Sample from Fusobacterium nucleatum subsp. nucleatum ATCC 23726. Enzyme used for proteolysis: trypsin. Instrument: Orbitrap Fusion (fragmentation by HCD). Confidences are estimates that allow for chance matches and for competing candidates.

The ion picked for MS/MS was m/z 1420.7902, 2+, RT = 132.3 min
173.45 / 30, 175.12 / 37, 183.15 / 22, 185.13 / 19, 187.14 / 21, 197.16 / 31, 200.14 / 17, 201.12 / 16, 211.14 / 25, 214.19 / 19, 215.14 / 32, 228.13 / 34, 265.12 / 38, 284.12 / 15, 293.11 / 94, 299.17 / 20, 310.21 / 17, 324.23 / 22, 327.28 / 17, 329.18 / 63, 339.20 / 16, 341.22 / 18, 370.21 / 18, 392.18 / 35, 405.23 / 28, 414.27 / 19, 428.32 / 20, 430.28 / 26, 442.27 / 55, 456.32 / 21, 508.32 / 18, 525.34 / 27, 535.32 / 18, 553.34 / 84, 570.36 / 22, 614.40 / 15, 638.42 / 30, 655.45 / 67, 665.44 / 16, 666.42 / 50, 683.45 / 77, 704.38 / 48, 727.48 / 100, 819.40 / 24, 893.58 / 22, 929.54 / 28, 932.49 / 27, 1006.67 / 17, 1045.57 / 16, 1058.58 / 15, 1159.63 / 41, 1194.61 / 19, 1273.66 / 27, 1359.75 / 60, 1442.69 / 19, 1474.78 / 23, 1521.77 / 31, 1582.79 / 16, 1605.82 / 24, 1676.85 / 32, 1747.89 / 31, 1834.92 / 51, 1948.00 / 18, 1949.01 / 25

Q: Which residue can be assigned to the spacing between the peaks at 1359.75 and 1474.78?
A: Subtraction gives 115.03, which matches the residue mass of aspartate (D) (115.03).

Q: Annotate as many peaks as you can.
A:
175.12: y1
430.28: y4
614.40: y6
727.48: y7
929.54: y9
1058.58: y10
1159.63: y11
1359.75: y13
1474.78: y14
1605.82: y15
1676.85: y16
1747.89: y17
1834.92: y18
1948.00: y19
456.32: b4
570.36: b5
683.45: b6
893.58: b8
1006.67: b9
553.34: b5-NH3
665.44: b6-H2O
666.42: b6-NH3
214.19: a2
428.32: a4
655.45: a6
183.15: LP-CO internal
185.13: LA internal
187.14: IT-CO internal
200.14: LN-CO internal
201.12: LS internal
211.14: LP internal
215.14: IT internal
228.13: LN internal
324.23: LPI internal
329.18: TLN internal
341.22: LNL internal
442.27: ITLN internal
1949.01: y19 M+1

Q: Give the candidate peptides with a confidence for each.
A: KITLNLPILSAAMDTVTESDLAIALAR
Posterior probability: 0.99

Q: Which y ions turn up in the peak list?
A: y1, y4, y6, y7, y9, y10, y11, y13, y14, y15, y16, y17, y18 and y19.